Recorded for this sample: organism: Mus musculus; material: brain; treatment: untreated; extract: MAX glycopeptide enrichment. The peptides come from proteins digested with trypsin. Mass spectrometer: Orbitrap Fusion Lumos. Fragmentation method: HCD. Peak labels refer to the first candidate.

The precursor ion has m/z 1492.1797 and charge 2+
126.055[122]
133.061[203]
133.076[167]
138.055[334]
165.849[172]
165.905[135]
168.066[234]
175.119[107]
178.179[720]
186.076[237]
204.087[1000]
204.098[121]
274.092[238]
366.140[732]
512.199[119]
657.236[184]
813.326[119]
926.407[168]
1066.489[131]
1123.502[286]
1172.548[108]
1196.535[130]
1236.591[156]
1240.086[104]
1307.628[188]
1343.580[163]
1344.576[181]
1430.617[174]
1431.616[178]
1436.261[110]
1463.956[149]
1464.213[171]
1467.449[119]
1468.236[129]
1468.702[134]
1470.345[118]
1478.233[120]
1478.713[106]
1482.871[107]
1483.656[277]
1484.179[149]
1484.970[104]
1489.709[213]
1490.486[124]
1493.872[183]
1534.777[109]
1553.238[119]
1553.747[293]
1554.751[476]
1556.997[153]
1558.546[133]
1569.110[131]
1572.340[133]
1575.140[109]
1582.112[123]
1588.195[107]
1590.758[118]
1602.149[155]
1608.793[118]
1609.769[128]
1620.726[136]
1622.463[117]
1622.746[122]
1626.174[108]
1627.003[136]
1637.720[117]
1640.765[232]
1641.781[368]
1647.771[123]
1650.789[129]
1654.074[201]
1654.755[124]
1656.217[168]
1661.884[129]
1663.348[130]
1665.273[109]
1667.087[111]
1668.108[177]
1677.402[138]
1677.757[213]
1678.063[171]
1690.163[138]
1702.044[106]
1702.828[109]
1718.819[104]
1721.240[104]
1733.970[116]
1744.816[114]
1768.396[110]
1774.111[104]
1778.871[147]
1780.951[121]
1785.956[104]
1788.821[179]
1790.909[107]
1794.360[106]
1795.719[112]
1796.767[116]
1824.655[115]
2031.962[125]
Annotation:
y1 175.119
y6 813.326
y7 926.407
y9 1172.548
b11 1343.580
b11 13C 1344.576
b12 1430.617
b12 13C 1431.616
parent-NH3 2+ 1483.656
y13 1553.747
y13 13C 1554.751
y14 1640.765
y14 13C 1641.781
Call: LNDSYSC[Carbamidomethyl]LGWFSPGQVFVLDEYC[Carbamidomethyl]AR (prob. 0.90)
Elemental formula: C134H191N33O41S2; Monoisotopic mass: 2982.3317 Da; Error: +4.4 ppm; Share of listed intensity explained: 17%; Bond coverage: 6 of 24; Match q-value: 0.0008; Precursor neutral mass: 2982.345 Da; Order taken from the database: L1-F11, P13-V16, F17-V18, D20-A24